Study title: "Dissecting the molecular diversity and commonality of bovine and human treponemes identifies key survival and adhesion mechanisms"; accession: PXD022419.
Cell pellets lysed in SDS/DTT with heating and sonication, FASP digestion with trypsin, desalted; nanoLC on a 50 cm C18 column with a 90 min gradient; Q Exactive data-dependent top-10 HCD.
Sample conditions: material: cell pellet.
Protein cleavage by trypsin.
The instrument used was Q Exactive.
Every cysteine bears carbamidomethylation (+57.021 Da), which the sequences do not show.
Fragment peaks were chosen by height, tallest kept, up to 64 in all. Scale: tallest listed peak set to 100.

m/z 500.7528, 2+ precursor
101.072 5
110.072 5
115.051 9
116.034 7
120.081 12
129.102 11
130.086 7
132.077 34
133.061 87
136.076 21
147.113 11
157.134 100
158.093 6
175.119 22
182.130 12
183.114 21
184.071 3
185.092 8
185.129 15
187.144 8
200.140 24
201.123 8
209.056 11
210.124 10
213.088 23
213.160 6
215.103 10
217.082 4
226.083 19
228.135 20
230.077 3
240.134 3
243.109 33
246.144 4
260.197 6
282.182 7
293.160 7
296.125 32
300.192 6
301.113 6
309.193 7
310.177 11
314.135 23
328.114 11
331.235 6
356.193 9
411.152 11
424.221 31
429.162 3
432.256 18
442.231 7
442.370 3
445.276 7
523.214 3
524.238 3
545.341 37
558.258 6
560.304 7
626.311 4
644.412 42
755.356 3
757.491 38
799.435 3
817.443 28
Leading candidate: QVVDPDTLN
ID confidence: 99%
Close rivals: none in contention
Modified residues: none
Theoretical neutral mass: 999.4873 Da
Mass error: +3.8 ppm
Matched intensity: 30%
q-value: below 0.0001
Order taken from the database: Q1-V2, V3-D4, P5-T7
Ion assignments: 133.061 y1, 296.125 int PDT-18, 424.221 b4-18, 200.140 a2, 314.135 int PDT, 228.135 b2, 310.177 b3-17, 328.114 int DPD, 210.124 b2-18, 115.051 y1-18, 442.231 b4, 309.193 b3-18, 116.034 y1-17, 101.072 a1, 246.144 y2, 429.162 int DPDT, 755.356 b7
Probable co-eluting peptide: AIGSLDNALK, charge 2, m/z 501.29; its peaks: 147.113 y1, 185.129 b2, 260.197 y2, 331.235 y3, 445.276 y4, 560.304 y5, 817.443 y8